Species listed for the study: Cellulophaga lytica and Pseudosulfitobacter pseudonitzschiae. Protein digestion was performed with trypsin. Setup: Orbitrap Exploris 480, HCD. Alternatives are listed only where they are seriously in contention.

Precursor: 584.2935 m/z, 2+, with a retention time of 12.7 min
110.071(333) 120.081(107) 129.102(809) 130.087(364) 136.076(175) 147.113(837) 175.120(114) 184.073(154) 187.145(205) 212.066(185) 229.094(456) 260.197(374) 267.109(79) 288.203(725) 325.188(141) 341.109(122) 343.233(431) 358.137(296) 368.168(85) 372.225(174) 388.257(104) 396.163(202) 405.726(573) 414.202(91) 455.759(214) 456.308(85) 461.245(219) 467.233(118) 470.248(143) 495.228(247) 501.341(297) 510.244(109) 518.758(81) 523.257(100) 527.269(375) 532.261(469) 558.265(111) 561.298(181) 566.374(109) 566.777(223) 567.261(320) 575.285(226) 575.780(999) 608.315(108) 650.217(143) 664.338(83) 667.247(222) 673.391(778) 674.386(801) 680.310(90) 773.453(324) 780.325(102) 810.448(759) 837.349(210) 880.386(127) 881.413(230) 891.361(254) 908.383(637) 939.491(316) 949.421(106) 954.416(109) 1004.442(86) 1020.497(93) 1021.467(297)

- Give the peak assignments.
  147.113 = y1 +K; 260.197 = y2 +L; 388.257 = y4 +GA; 501.341 = y5 +L; 673.391 = y7 +GD; 810.448 = y8 +H; 405.726 = y8++; 939.491 = y9 +E; 470.248 = y9++; 527.269 = y10++ +N; 229.094 = b2 +NN; 358.137 = b3 +E; 667.247 = b6 +HGD; 780.325 = b7 +L; 837.349 = b8 +G; 908.383 = b9 +A; 1021.467 = b10 +L; 129.102 = y1-H2O; 130.087 = y1-NH3; 461.245 = y9-H2O++; 518.758 = y10-NH3++; 212.066 = b2-NH3; 341.109 = b3-NH3; 650.217 = b6-NH3; 891.361 = b9-NH3; 1004.442 = b10-NH3; 880.386 = a9; 575.285 = prec-H2O++; 575.780 = prec-NH3++; 267.109 = internal EH; 110.071 = immonium H

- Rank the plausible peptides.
  NNEHGDLGALK (0.99)

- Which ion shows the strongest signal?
  For m/z 575.780, the assignment is prec-NH3++: the whole peptide after loss of ammonia.